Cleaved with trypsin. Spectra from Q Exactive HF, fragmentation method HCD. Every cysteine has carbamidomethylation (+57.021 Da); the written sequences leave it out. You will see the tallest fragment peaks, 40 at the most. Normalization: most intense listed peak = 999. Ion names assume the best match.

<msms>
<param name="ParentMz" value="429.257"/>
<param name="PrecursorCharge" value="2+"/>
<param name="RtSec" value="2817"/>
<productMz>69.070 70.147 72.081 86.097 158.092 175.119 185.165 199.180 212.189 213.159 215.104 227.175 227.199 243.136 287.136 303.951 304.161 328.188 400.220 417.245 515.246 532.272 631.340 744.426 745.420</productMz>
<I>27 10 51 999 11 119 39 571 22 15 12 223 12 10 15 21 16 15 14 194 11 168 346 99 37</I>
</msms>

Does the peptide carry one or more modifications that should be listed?
No modifications to list.

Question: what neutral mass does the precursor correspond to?
Mass (neutral) 856.499 Da, computed as (m/z − 1.00728) × 2.

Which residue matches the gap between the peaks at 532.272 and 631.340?
The interval measures 99.068 and matches valine (V), residue mass 99.068.

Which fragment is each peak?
{"y1 +R": 175.119, "y2 +E": 304.161, "y3 +L": 417.245, "y4 +D": 532.272, "y5 +V": 631.340, "y6 +L": 744.426, "b2 +IL": 227.175, "y1-NH3": 158.092, "y2-NH3": 287.136, "y3-NH3": 400.220, "y4-NH3": 515.246, "a2": 199.180, "internal LV-CO": 185.165, "internal LV": 213.159, "internal VD": 215.104, "internal LVD": 328.188, "Imm-V": 72.081, "Imm-L/I": 86.097}

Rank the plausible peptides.
* ILVDLER [99%]

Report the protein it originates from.
Glycogen phosphorylase, muscle form (Pygm, Q9WUB3), residues 353 to 359.

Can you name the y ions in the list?
y1, y2, y3, y4, y5 and y6.